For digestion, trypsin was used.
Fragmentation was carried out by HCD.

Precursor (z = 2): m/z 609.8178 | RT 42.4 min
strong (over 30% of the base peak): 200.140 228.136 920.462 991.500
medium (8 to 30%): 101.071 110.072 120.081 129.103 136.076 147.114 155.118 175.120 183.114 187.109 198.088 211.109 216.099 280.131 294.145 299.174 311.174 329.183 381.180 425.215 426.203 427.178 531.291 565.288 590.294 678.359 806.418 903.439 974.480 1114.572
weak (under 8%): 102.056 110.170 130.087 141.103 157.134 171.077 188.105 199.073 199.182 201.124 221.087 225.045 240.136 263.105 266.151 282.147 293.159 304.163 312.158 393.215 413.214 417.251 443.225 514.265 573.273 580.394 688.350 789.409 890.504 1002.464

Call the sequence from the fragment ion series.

Precursor neutral mass is 1217.621 Da (m/z 609.8178, charge state 2+).

Here is the y series, read from the C-terminus and starting from water plus a proton (19.018):
y1 175.120: +156.102 = R
y2 304.163: +129.043 = E
y3 417.251: +113.088 = L/I
y4 531.291: +114.040 = N
y5 678.359: +147.068 = F
y6 806.418: +128.059 = Q
y7 920.462: +114.044 = N
y8 991.500: +71.038 = A
From: last y ion; to: whole peptide (MH+); difference: 227.13 = possibly A + R, or L/I + N, or Q + V (order not shown)

The b series is read from the N-terminus and starts from a proton (1.007):
b2 228.136: +227.129 = possibly A + R, or L/I + N, or Q + V (order not shown)
b3 299.174: +71.038 = A
b4 413.214: +114.040 = N
b6 688.350: +275.136 = possibly F + Q, or K + M(+15.99) (order not shown)

Putting the steps together: [gap 227.129]ANQFNLER. This is not a full sequence. L is written for L/I.

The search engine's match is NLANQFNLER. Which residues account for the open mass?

NL accounts for the 227.129 gap (calc. 227.127).
Calculated mass 1217.615 Da; observed 1217.621 Da.

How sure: near certain
Peaks accounted for:
| m/z | ion |
|---|---|
| 991.500 | y8 |
| 200.140 | a2 |
| 920.462 | y7 |
| 228.136 | b2 |
| 678.359 | y5 |
| 120.081 | imm(F) |
| 175.120 | y1 |
| 806.418 | y6 |
| 531.291 | y4 |
| 974.480 | y8-NH3 |
| 299.174 | b3 |
| 101.071 | imm(Q) |
| 211.109 | b2-NH3 |
| 903.439 | y7-NH3 |
| 304.163 | y2 |
| 282.147 | b3-NH3 |
| 413.214 | b4 |
| 417.251 | y3 |
| 688.350 | b6 |
| 102.056 | imm(E) |
| 514.265 | y4-NH3 |